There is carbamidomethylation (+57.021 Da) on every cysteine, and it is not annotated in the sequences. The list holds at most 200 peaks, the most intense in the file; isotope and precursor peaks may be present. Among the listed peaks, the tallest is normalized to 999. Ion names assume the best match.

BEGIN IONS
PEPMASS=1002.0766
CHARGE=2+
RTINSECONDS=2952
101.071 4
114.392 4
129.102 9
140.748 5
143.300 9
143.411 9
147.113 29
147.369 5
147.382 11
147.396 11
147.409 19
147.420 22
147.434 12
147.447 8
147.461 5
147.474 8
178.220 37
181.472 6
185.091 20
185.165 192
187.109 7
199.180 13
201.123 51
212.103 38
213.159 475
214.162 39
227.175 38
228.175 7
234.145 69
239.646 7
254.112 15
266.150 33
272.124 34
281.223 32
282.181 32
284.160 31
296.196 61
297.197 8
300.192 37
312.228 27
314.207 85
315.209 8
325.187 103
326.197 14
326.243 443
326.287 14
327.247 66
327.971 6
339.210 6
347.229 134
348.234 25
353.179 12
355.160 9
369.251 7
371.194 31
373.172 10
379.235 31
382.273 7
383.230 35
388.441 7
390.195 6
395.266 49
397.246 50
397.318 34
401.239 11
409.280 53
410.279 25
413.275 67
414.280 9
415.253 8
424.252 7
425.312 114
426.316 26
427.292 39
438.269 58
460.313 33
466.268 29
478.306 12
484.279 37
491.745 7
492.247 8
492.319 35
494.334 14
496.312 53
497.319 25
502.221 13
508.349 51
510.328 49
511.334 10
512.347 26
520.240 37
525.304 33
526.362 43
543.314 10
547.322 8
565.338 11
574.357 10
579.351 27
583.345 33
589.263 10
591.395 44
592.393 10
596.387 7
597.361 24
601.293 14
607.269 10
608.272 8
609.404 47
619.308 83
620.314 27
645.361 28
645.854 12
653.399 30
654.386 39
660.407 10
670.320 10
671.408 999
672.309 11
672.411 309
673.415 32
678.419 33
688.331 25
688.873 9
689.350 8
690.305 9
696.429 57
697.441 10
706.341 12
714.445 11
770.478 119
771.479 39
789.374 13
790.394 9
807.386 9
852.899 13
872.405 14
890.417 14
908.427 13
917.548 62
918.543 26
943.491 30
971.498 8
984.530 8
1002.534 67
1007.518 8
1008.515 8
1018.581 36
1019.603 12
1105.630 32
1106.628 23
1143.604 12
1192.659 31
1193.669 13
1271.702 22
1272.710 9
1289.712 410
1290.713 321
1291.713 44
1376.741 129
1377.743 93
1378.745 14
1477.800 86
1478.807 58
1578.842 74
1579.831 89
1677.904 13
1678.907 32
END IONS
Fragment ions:
- 147.113: y1
- 234.145: y2
- 347.229: y3
- 460.313: y4
- 574.357: y5
- 671.408: y6
- 770.478: y7
- 917.548: y8
- 1018.581: y9
- 1105.630: y10
- 1192.659: y11
- 1289.712: y12
- 645.361: y12(2+)
- 1376.741: y13
- 688.873: y13(2+)
- 1477.800: y14
- 1578.842: y15
- 1677.904: y16
- 213.159: b2
- 326.243: b3
- 425.312: b4
- 526.362: b5
- 714.445: b7
- 129.102: y1-H2O
- 653.399: y6-H2O
- 654.386: y6-NH3
- 1271.702: y12-H2O
- 508.349: b5-H2O
- 609.404: b6-H2O
- 696.429: b7-H2O
- 185.165: a2
- 397.318: a4
- 185.091: internal SP
- 199.180: internal II-CO
- 201.123: internal VT
- 212.103: internal PN
- 227.175: internal II
- 254.112: internal SPS-H2O
- 272.124: internal SPS
- 296.196: internal IVT-H2O
- 314.207: internal IVT
- 325.187: internal PNI
- 373.172: internal TSPS
- 415.253: internal IVTT
- 424.252: internal VPNI
- 427.292: internal IIVT
- 438.269: internal PNIL
- 520.240: internal PSSTF
- 525.304: internal PNILS
- 619.308: internal PSSTFV
- 214.162: b2 M+1
- 228.175: internal II M+1
- 297.197: internal IVT-H2O M+1
- 315.209: internal IVT M+1
- 327.247: b3 M+1
- 348.234: y3 M+1
- 426.316: b4 M+1
- 620.314: internal PSSTFV M+1
- 645.854: y12(2+) M+1
- 672.411: y6 M+1
- 673.415: y6 M+2
- 697.441: b7-H2O M+1
- 771.479: y7 M+1
- 918.543: y8 M+1
- 1106.628: y10 M+1
- 1193.669: y11 M+1
- 1272.710: y12-H2O M+1
- 1290.713: y12 M+1
- 1291.713: y12 M+2
- 1377.743: y13 M+1
- 1378.745: y13 M+2
- 1478.807: y14 M+1
- 1579.831: y15 M+1
What it could be:
1. VIIVTTSPSSTFVPNILSK, near certain
PTMs: none
Elemental formula: C92H155N21O28
Theoretical neutral mass: 2002.1350 Da
Precursor mass error: +1.8 ppm
Matched intensity: 77%
Neutral mass: 2002.139 Da
Order not fixed by the main ion series: V1-I2

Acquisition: Conditions of this sample: run type: standard; material: synthetic tryptic peptide pool. How were the spectra acquired? On Orbitrap Fusion ETD, using HCD. These are synthetic peptides, not a digest.